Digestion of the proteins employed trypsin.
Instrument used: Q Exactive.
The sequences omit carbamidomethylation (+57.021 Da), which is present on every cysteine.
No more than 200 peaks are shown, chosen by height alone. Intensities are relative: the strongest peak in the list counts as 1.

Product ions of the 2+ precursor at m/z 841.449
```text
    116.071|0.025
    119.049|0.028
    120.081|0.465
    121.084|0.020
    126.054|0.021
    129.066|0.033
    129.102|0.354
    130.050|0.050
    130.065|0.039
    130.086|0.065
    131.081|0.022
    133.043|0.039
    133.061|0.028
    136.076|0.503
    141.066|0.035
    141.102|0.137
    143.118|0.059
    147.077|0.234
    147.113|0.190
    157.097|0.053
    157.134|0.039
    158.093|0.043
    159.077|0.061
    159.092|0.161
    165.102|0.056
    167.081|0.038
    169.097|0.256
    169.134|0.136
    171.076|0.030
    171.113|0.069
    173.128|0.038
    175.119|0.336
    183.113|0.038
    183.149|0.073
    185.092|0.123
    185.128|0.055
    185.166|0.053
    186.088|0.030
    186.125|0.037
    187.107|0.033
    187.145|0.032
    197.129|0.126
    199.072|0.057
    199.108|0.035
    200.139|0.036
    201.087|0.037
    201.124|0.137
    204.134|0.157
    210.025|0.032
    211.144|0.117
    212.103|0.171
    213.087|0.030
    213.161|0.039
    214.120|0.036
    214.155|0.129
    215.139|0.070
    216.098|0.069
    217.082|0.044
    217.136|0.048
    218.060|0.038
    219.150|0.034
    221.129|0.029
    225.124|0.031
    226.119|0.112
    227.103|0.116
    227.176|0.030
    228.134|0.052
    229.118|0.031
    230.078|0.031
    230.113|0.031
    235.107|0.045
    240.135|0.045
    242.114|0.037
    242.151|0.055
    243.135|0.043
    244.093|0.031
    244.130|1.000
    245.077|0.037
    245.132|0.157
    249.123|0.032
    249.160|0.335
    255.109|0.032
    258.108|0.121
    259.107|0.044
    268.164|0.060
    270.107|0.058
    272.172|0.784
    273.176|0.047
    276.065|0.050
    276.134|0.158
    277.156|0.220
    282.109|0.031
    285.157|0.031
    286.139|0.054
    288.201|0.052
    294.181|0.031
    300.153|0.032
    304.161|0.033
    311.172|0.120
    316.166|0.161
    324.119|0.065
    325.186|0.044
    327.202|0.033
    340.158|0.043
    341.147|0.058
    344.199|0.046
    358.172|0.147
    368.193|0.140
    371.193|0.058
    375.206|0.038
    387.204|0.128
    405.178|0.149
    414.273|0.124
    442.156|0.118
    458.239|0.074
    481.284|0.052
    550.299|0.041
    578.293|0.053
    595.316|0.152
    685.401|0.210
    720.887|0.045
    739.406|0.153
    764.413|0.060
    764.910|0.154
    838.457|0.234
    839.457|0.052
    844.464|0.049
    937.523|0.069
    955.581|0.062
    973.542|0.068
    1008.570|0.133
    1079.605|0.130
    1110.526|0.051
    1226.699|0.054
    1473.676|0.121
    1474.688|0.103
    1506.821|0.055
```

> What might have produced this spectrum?
ASEPAFAAVVGTTLYGK (0.99)

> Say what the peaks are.
immonium Y 136.076
immonium F 120.081
y1-H2O 129.102
y8 838.457
y1 147.113
y2 204.134
y7 739.406
y10 1008.570
y11 1079.605
y9 937.523
y1-NH3 130.086
b2 159.077
b3-H2O 270.107
y12 1226.699
y8+i 839.457
y2-H2O 186.125
b2-H2O 141.066
y2-NH3 187.107
a2 131.081
immonium F+i 121.084

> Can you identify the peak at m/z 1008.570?
The ion at m/z 1008.570 is y10, corresponding to the last 10 residues (AVVGTTLYGK), charge 1+.

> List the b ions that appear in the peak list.
b2.

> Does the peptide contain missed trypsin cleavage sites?
Missed cleavages: none.

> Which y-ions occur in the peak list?
y1, y2, y7, y8, y9, y10, y11 and y12.